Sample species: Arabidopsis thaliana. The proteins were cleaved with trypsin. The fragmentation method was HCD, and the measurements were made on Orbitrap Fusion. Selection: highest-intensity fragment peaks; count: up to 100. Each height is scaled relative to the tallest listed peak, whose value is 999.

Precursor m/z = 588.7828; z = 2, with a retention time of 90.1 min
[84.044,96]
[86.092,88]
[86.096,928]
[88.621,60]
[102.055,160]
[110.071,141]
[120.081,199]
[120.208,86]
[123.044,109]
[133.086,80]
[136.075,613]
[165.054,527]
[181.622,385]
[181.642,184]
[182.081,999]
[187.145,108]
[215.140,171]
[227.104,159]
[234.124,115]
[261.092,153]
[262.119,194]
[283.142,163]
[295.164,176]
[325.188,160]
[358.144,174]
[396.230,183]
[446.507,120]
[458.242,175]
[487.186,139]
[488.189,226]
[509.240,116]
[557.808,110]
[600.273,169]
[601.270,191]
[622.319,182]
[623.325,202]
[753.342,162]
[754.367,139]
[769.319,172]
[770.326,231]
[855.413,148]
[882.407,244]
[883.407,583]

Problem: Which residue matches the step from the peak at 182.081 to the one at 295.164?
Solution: Measured gap 113.083 versus residue mass 113.084: a match to leucine or isoleucine (L/I).

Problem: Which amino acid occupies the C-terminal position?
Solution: Y = tyrosine.

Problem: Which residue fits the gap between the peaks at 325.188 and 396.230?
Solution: Here the gap is 71.042, a match for alanine (A) with its residue mass of 71.037.

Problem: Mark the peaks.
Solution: 182.081 = y1, 295.164 = y2, 325.188 = b3, 396.230 = b4, 622.319 = b6, 882.407 = b8, 283.142 = internal PNA, 358.144 = internal PEM, 487.186 = internal PEME, 600.273 = internal PEMEI, 84.044 = imm E-18, 86.096 = imm L/I, 102.055 = imm E, 136.075 = imm Y

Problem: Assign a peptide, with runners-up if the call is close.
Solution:
1. LPNAPEMEIY - very high, 99%

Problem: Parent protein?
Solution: Phospholipid:diacylglycerol acyltransferase 1 (PDAT1, Q9FNA9), residues 512 to 521; the same sequence is also encoded elsewhere (other genes: 3).

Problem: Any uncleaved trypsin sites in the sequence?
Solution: No missed cleavages.